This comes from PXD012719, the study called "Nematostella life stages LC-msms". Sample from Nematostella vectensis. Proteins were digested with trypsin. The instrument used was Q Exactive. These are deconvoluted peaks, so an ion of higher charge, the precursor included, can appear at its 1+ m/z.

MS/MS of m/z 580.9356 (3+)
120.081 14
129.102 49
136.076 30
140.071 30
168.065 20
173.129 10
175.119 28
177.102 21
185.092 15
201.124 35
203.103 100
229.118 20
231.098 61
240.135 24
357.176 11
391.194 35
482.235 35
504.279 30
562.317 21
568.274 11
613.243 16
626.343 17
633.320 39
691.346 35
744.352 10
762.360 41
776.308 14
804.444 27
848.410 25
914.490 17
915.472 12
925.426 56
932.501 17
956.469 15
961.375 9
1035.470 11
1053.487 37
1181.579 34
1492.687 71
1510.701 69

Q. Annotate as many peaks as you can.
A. immonium Y = 136.076 | int(IS-CO) = 173.129 | y(1) = 175.119 | int(IS) = 201.124 | a(2) = 203.103 | b(2) = 231.098 | y(3) = 391.194 | y(4) = 504.279 | y(5) = 633.320 | y(6)-H2O = 744.352 | y(6) = 762.360 | y(7) = 925.426 | y(8)-H2O = 1035.470 | y(8) = 1053.487 | y(9) = 1181.579 | y(12)-H2O = 1492.687 | y(12) = 1510.701

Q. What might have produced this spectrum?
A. {"TEEAEKQYEEISER": "99%"}

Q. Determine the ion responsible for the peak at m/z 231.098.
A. m/z 231.098 is assigned as b(2), that is, the first 2 residues (TE), charge 1+.

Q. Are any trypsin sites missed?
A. The missed-cleavage count is 1, with no cut after K6.